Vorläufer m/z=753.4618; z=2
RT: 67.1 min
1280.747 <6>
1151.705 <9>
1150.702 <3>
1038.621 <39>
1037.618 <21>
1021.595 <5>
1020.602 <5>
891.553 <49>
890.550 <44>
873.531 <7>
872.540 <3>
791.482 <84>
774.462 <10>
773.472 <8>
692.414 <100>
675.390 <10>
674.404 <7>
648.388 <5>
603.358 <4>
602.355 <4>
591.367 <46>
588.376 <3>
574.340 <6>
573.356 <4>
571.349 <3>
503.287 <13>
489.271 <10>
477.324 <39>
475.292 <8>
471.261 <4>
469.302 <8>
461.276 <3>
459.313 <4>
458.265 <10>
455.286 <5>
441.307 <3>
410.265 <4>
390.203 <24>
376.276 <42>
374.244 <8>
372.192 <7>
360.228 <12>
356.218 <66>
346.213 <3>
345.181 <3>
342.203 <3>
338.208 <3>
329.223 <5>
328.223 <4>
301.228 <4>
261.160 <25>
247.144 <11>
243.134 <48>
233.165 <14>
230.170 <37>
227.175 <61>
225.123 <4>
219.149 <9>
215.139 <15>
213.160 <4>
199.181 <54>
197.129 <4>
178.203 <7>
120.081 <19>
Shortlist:
* ILELFVVTNTK(tmt) | confident, 99%
Molecular formula: C68[13C]4H121N14[15N]O19 | Monoisotopic mass: 1504.9068 Da | Mass error: +1.5 ppm | Protein match: Aldehyde oxidase 3 (Aox3, G3X982) | Residues: 291-301 | Organism: Mus musculus | Neutral mass: 1504.909 Da | Order taken from the database: none
Fragment matches: 120.08 is Imm-F, 199.18 is a2, 215.14 is LE-CO internal, 219.15 is FV-CO internal, 225.12 is LE-H2O internal, 227.18 is b2, 230.17 is tag ion, 233.17 is LF-CO internal, 243.13 is LE internal, 247.14 is FV internal, 261.16 is LF internal, 328.22 is a3, 338.21 is b3-H2O, 346.21 is FVV internal, 356.22 is b3, 360.23 is LFV internal, 372.19 is ELF-H2O internal, 376.28 is y1, 390.20 is ELF internal, 441.31 is a4, 459.31 is y2-H2O, 469.30 is b4, 477.32 is y2, 489.27 is ELFV internal, 503.29 is LELF internal, 573.36 is y3-H2O, 574.34 is y3-NH3, 591.37 is y3, 674.40 is y4-H2O, 675.39 is y4-NH3, 692.41 is y4, 773.47 is y5-H2O, 774.46 is y5-NH3, 791.48 is y5, 872.54 is y6-H2O, 873.53 is y6-NH3, 890.55 is y6, 891.55 is y6 iso1, 1037.62 is y7, 1150.70 is y8

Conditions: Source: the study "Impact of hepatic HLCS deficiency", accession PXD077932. The sample was sourced from Mus musculus. The sample: run type: fraction series; material: liver; genotype: Hlcs floxed; time: 24 h fasted; tmt mix: eGFP-injected control and iCre-injected Hlcs liver knockout; fraction: 12. Enzyme used for proteolysis: trypsin. Precursors were fragmented using HCD; instrument: Orbitrap Fusion Lumos.